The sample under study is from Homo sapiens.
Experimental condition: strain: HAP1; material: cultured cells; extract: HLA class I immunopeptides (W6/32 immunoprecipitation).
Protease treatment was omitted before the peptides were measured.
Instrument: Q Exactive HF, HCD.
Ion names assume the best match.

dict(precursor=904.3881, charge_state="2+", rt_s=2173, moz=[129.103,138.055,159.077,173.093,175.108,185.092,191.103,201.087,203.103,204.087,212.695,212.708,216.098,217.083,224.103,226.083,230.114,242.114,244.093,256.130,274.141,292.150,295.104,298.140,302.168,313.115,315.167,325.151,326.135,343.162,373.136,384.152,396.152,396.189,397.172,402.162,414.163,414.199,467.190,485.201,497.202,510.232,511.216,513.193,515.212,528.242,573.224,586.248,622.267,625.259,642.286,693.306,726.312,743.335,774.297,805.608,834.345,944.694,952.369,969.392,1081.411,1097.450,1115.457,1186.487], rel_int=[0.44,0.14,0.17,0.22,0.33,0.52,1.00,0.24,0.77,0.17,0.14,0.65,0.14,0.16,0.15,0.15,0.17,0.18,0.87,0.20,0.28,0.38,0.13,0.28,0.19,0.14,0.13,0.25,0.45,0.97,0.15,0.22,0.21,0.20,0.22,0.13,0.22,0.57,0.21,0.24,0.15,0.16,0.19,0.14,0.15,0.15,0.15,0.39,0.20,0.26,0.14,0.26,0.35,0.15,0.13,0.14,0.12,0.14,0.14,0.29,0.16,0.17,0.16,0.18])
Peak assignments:
159.077 → int GT
173.093 → y2-H2O
175.108 → int TT-CO
185.092 → int TT-H2O
191.103 → y2
201.087 → int EA
203.103 → int TT
216.098 → a2
226.083 → b2-H2O
244.093 → b2
274.141 → y3-H2O
292.150 → y3
315.167 → a3
325.151 → b3-H2O
326.135 → b3-NH3
343.162 → b3
373.136 → int NEE
396.189 → b4-H2O
397.172 → b4-NH3
414.199 → b4
510.232 → b5-H2O
511.216 → b5-NH3
528.242 → b5
622.267 → y7
625.259 → b6-NH3
642.286 → b6
693.306 → y8
726.312 → b7-NH3
743.335 → b7
969.392 → b9-NH3
1097.450 → b10-H2O
1115.457 → b10
1186.487 → b11
Putative peptide: QDVANNTNEEAGDGTTTA
Confidence: near certain, 99%
Mods: none
Formula: C69H110N22O35
Calculated mass: 1806.7504 Da
Precursor mass error: +6.2 ppm
Taxon: Homo sapiens
Order not fixed by the main ion series: Q1-D2, N8-E10, G12-T15, T17-A18